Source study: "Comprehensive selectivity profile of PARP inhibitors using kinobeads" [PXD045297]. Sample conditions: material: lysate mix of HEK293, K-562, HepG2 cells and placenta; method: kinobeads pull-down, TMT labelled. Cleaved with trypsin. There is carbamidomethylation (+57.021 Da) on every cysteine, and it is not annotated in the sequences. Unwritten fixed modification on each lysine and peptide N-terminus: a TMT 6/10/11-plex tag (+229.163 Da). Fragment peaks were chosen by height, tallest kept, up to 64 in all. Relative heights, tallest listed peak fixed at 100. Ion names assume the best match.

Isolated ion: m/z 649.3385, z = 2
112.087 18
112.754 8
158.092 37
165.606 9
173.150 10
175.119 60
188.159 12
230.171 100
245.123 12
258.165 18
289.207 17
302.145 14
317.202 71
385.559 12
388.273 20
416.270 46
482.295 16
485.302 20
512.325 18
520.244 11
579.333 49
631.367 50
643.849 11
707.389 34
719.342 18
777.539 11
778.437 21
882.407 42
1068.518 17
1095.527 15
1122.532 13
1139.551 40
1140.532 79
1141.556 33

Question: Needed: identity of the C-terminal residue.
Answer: Arginine, i.e. R.

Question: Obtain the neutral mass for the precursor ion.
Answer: 1296.662 Da, from (m/z − 1.00728) × 2.

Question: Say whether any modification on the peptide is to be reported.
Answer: No reportable modification.

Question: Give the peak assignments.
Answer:
230.171 tag ion
317.202 b1
175.119 y1
579.333 b3
416.270 b2
882.407 y10
158.092 y1-NH3
707.389 b5
778.437 b6
388.273 a2
112.087 immonium R-NH3
719.342 y9
289.207 a1
302.145 y3-NH3
245.123 y2-NH3
520.244 y6

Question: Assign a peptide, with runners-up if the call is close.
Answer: SVYAGAGGSGSR
Chance of being right: 99%

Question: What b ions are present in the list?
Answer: b1, b2, b3, b5 and b6.